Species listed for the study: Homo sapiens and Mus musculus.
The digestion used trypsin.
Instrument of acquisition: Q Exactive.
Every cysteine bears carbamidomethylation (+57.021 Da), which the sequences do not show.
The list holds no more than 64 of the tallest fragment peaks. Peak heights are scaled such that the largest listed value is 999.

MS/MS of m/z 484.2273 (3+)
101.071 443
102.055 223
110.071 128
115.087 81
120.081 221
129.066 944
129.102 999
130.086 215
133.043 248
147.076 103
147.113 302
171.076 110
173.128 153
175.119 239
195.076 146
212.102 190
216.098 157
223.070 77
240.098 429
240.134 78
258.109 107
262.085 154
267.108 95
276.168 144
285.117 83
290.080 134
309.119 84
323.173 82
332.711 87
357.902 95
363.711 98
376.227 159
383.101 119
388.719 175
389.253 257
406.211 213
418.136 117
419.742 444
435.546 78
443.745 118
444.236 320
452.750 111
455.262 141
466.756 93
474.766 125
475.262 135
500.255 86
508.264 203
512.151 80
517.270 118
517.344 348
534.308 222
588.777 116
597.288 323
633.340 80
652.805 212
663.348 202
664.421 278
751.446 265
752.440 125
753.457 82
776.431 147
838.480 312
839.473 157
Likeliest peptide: EQCEQLEKCVK (prob. 0.99)
Chemical formula: C58H99N17O22S2; Calculated mass: 1449.6592 Da; Precursor mass error: +0.6 ppm; Bonds covered: 8 of 10; Precursor neutral mass: 1449.660 Da; Residues the ladder does not order: E1-Q2, C9-V10
Matched peaks: 101.071: imm Q, 102.055: a1, 129.102: y1-H2O, 130.086: y1-NH3, 133.043: imm C(cam), 147.113: y1, 240.098: b2-H2O, 258.109: b2, 323.173: y5-H2O^2, 388.719: y6^2, 406.211: y3, 418.136: b3, 443.745: y7-H2O^2, 444.236: y7-NH3^2, 452.750: y7^2, 508.264: y8-H2O^2, 517.270: y8^2, 534.308: y4, 588.777: y9-NH3^2, 597.288: y9^2, 652.805: y10-NH3^2, 663.348: y5, 776.431: y6